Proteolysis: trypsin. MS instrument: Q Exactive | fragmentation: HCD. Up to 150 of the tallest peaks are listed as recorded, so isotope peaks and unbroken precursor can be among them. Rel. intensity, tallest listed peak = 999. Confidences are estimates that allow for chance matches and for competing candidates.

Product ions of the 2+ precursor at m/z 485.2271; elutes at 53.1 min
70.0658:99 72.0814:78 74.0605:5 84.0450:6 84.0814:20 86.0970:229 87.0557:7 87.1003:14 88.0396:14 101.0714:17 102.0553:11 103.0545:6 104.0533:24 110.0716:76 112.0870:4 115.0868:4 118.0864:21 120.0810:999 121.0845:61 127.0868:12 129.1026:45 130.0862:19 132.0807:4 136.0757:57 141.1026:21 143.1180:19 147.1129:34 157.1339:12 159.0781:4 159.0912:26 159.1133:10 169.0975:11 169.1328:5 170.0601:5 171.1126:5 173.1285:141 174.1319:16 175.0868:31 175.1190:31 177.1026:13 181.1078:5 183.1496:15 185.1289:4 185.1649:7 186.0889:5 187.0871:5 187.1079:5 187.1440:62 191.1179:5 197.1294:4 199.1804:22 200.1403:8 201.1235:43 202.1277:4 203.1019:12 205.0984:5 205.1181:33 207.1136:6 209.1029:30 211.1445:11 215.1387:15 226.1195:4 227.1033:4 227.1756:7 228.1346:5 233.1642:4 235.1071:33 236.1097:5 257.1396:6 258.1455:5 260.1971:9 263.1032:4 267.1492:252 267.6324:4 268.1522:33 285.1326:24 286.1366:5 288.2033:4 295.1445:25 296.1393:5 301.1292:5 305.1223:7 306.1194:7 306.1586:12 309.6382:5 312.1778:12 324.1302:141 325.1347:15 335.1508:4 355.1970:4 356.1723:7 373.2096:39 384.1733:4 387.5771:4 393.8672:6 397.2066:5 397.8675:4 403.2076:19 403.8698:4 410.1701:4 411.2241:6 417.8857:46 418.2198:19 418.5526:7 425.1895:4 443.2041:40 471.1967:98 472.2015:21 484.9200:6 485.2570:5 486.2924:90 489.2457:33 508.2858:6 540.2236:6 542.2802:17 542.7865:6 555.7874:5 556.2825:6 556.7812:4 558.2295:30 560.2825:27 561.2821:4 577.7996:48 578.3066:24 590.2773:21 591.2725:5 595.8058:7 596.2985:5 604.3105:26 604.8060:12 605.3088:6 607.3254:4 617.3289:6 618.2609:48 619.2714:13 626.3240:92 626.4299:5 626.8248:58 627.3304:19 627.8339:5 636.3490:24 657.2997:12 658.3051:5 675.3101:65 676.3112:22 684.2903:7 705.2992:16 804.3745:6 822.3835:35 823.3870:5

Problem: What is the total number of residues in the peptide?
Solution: It has 8 residues.

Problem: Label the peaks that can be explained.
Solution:
118.0864 → y1 +V
205.1181 → y2 +S
489.2457 → y4 +HF
560.2825 → y5 +A
675.3101 → y6 +D
822.3835 → y7 +F
295.1445 → b2 +FF
410.1701 → b3 +D
618.2609 → b5 +AH
309.6382 → b5²⁺
187.1079 → y2-H2O
657.2997 → y6-H2O
804.3745 → y7-H2O
267.1492 → a2
181.1078 → int AH-CO
207.1136 → int FS-CO
209.1029 → int AH
235.1071 → int FS
257.1396 → int HF-CO
263.1032 → int FD
285.1326 → int HF
324.1302 → int DAH
356.1723 → int AHF
443.2041 → int AHFS
471.1967 → int FDAH
72.0814 → imm(V)
88.0396 → imm(D)
110.0716 → imm(H)
120.0810 → imm(F)
121.0845 → imm(F) 13C
236.1097 → int FS 13C
268.1522 → a2 13C
286.1366 → int HF 13C
325.1347 → int DAH 13C
472.2015 → int FDAH 13C
561.2821 → y5 13C
658.3051 → y6-H2O 13C
676.3112 → y6 13C
823.3870 → y7 13C

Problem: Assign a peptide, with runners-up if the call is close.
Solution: FFDAHFSV - confident, 99%

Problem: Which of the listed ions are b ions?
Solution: b2, b3 and b5.

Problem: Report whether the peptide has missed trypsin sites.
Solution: Missed cleavages: none.